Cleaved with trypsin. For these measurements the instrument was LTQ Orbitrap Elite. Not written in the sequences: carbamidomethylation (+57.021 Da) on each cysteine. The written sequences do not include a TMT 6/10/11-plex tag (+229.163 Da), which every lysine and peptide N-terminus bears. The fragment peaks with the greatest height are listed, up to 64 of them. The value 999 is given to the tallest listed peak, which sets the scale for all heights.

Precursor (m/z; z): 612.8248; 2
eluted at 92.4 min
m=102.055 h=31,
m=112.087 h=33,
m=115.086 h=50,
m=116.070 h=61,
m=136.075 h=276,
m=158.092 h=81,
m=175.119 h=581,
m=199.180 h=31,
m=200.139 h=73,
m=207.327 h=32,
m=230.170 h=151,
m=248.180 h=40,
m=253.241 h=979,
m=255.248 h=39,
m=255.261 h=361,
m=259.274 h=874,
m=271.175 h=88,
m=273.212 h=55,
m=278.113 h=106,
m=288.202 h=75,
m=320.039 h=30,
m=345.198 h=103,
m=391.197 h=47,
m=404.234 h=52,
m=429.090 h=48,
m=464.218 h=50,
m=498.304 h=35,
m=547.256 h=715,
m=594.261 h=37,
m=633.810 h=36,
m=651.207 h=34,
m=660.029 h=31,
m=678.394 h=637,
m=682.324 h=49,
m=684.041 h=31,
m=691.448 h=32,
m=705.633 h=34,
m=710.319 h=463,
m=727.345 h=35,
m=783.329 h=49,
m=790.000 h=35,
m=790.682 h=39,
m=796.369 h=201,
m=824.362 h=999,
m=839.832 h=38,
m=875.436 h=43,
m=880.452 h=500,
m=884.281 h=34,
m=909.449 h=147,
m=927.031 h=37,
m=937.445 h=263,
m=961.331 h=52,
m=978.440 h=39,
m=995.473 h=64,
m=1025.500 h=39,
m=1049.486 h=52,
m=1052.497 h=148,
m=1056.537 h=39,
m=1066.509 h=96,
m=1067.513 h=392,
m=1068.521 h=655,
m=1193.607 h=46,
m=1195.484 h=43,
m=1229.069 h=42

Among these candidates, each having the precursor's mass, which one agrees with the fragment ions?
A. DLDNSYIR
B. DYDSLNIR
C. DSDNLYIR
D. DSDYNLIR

The peptide is DSDYNLIR (D).

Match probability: 0.98
Fragment assignments:
y1 +R 175.119
y2 +I 288.202
y5 +YNL 678.394
y7 +SD 880.452
b1 +D 345.198
b3 +SD 547.256
b4 +Y 710.319
b5 +N 824.362
b6 +L 937.445
y1-NH3 158.092
y2-NH3 271.175
y4-NH3 498.304
a2 404.234
a4 682.324
a5 796.369
a6 909.449
internal YN 278.113
internal YNL 391.197
imm. R-NH3 112.087
imm. Y 136.075
tag ion 230.170